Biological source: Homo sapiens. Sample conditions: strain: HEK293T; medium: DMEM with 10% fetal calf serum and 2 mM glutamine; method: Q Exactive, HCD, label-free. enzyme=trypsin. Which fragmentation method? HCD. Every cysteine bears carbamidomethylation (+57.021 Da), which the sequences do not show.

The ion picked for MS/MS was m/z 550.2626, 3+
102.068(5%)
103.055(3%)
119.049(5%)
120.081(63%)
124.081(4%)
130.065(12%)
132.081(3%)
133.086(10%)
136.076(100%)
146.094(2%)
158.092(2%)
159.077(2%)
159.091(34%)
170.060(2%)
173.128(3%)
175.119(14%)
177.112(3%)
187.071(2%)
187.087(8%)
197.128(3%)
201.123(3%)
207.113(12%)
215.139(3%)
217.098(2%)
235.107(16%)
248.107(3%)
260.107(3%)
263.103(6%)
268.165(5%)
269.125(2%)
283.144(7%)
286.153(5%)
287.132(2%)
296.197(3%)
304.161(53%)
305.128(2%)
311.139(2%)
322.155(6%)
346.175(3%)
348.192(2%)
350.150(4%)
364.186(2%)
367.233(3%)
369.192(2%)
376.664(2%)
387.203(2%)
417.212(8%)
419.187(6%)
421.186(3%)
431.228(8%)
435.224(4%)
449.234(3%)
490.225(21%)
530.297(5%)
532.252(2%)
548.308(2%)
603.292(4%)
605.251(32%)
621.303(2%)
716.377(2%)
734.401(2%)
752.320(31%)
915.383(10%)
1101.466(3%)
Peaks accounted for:
y1 +R: 175.119
y2 +E: 304.161
y3 +D: 419.187
y4 +A: 490.225
y5 +D: 605.251
y6 +F: 752.320
y6^2+: 376.664
y7 +Y: 915.383
y8 +W: 1101.466
b2 +YA: 235.107
b3 +I: 348.192
b5 +TV: 548.308
y1-NH3: 158.092
y2-H2O: 286.153
y2-NH3: 287.132
b2-H2O: 217.098
b4-H2O: 431.228
b5-H2O: 530.297
b6-H2O: 716.377
a2: 207.113
internal DA-CO: 159.077
internal TV-CO: 173.128
internal DA: 187.071
internal IT-H2O: 197.128
internal TV: 201.123
internal IT: 215.139
internal FD: 263.103
internal YF-CO: 283.144
internal YF: 311.139
internal WY-CO: 322.155
internal WY: 350.150
internal TVW-H2O: 369.192
internal TVW: 387.203
imm(F): 120.081
imm(Y): 136.076
imm(W): 159.091
Interpretation: YAITVWYFDADER
Estimated probability: 99%
Modified residues: none; Elemental formula: C78H105N17O23; Intensity explained: 81%; Cleavages seen: 10 of 12; Species: Homo sapiens